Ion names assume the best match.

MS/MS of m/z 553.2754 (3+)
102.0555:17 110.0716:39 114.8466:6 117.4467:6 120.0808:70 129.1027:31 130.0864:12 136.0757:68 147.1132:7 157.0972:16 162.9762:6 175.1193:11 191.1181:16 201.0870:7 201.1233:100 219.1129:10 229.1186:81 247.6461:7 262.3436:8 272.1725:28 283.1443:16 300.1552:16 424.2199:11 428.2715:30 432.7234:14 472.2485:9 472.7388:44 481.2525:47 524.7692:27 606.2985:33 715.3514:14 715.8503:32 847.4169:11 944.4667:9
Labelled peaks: 175.1193 y1 +R, 272.1725 y2 +P, 428.2715 y3 +R, 432.7234 y7++, 481.2525 y8++ +P, 524.7692 y9++ +S, 606.2985 y10++ +Y, 715.3514 y12++ +AF, 229.1186 b2 +VE, 300.1552 b3 +A, 847.4169 y7-NH3, 944.4667 y8-NH3, 472.2485 y8-H2O++, 472.7388 y8-NH3++, 201.1233 a2, 191.1181 AF-CO internal, 201.0870 EA internal, 219.1129 AF internal, 102.0555 Imm-E, 110.0716 Imm-H, 120.0808 Imm-F, 136.0757 Imm-Y
Candidate: VEAFYSPPSHDRPR (99%)
Mods: none
Monoisotopic mass: 1656.8009 Da
Precursor mass error: +2.1 ppm
Intensity explained: 82%
Backbone bonds with an ion: 9 of 13
From protein: Calcium homeostasis endoplasmic reticulum protein (CHERP, Q8IWX8)
Measured neutral mass: 1656.804 Da
Order not fixed by the main ion series: V1-E2, P8-D11

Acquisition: The biological source of the sample is Homo sapiens. Experimental condition: strain: primary human umbilical vein endothelial cells (HUVEC); material: cells; extract: nuclear protein fraction; treatment: untreated control; method: Q Exactive, data-dependent label-free. Fragmentation mode: HCD.